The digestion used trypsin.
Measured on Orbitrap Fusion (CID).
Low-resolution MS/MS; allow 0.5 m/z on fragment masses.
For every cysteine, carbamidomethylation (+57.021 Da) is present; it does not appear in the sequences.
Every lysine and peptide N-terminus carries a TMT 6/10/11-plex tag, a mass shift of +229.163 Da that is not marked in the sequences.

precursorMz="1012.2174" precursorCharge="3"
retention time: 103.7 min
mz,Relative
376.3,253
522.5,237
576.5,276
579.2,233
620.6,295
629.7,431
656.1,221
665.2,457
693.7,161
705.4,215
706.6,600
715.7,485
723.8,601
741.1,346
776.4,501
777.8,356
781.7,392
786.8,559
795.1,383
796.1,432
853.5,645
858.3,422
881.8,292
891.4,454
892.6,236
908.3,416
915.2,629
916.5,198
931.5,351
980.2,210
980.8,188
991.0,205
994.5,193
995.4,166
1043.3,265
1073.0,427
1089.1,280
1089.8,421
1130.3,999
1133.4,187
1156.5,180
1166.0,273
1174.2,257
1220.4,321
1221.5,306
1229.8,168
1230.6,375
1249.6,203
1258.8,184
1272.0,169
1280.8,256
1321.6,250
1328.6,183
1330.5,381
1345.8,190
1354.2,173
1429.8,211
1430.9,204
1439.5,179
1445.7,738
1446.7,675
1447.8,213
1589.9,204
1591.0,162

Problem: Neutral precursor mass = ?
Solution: 3033.630 Da, i.e. (m/z − 1.00728) × 3.

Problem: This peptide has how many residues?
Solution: Peptide length = 22 residues.

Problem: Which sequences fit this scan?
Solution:
* DKGGINLTATCPQSELDAETVK | 99%

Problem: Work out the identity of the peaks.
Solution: 1130.3 = b17 2+, 1445.7 = y11, 1446.7 = y11 M+1, 723.8 = y11 2+, 776.4 = y5, 715.7 = b10 2+, 665.2 = b9 2+, 891.4 = y6, 629.7 = b8 2+, 1073.0 = b16 2+, 908.3 = b13 2+, 1330.5 = b21 2+, 1230.6 = b19 2+, 1220.4 = y9, 1221.5 = y9 M+1, 576.5 = y3, 1166.0 = b18 2+, 1043.3 = b6, 1280.8 = b20 2+, 376.3 = y1, 1321.6 = b21-NH3 2+ or b21-H2O 2+, 522.5 = b6 2+, 579.2 = b7 2+, 705.4 = y4, 1429.8 = b10, 1430.9 = b10 M+1, 1589.9 = b11, 1345.8 = y21 2+, 1133.4 = y8, 1328.6 = b9, 1156.5 = b7 or b18-H2O 2+, 1591.0 = b11 M+1

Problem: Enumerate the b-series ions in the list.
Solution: b6, b7, b8, b9, b10, b11, b13, b16, b17, b18, b19, b20 and b21.

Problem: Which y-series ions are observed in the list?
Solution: y1, y3, y4, y5, y6, y8, y9, y11 and y21.